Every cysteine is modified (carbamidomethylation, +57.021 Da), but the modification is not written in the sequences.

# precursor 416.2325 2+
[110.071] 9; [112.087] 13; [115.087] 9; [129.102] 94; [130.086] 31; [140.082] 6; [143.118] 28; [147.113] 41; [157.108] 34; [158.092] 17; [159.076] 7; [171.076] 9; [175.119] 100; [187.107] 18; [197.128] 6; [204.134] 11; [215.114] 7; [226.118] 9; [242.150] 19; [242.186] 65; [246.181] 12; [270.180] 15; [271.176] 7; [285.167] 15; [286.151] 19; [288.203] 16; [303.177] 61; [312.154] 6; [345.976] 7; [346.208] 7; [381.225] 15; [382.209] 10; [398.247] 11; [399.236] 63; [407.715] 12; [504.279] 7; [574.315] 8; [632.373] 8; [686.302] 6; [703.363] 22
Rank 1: KEEVAGAK
How sure: 90%
Chemical formula: C35H62N10O13; Calculated mass: 830.4498 Da; Error: +0.8 ppm; Intensity explained: 25%; Backbone bonds with an ion: 4 of 7; Protein: MICOS complex subunit MIC60 (IMMT, F1MXX0); Position in protein: 303-310; Species: Bos taurus; Measured neutral mass: 830.450 Da
Explained peaks:
129.102	y1-H2O
130.086	y1-NH3
147.113	y1
346.208	y4
407.715	p-NH3 2+
574.315	y6
703.363	y7

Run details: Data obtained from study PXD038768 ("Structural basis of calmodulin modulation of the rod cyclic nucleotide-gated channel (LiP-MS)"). Organism of origin: Bos taurus. Sample details: material: rod outer segment membranes. The digestion used trypsin. The mass spectrometer used was Orbitrap Exploris 480, with HCD as the fragmentation method.